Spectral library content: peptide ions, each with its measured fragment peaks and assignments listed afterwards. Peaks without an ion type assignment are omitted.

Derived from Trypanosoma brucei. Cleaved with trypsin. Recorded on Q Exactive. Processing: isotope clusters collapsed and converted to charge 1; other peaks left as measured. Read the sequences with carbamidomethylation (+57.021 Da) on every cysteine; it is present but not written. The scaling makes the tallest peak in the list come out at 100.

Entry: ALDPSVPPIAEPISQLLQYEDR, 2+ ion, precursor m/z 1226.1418
167.082 2 PS-H2O internal
175.120 2 y1
185.093 2 PS internal
266.151 5 PSV-H2O internal
284.162 2 PSV internal
290.146 1 y2
300.156 3 b3
308.197 3 PPI internal
379.235 3 PPIA internal
397.208 2 b4
466.230 2 b5-H2O
484.238 1 b5
508.278 8 PPIAE internal
555.313 1 a6
565.298 9 b6-H2O
582.251 1 y4
583.312 8 b6
1151.565 1 y9
1361.706 12 y11
1490.738 3 y12
1561.806 2 y13
1850.950 3 y16-H2O
1868.979 100 y16
Posterior probability: 99%

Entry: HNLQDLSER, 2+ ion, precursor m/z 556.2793
101.072 6 imm. Q
102.056 6 imm. E
110.072 100 imm. H
158.093 4 y1-NH3
175.119 29 y1
224.114 3 a2
235.083 8 b2-NH3
252.110 31 b2
304.162 9 y2
347.183 8 b3-H2O
365.192 5 b3
391.194 3 y3
504.279 21 y4
547.274 3 p-H2O++
608.278 5 b5
619.304 8 y5
747.364 19 y6
860.448 43 y7
957.462 9 y8-NH3
974.491 55 y8
1111.550 53 p
Posterior probability: 99%

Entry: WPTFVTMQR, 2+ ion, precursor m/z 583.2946
101.071 5 imm. Q
104.053 5 imm. M
112.087 6 imm. R-NH3
120.081 100 imm. F
158.092 8 y1-NH3
159.092 32 imm. W
175.119 43 y1
434.217 4 y3
535.267 21 y4
634.335 24 y5
781.403 34 y6
882.451 33 y7
979.506 49 y8
Posterior probability: 99%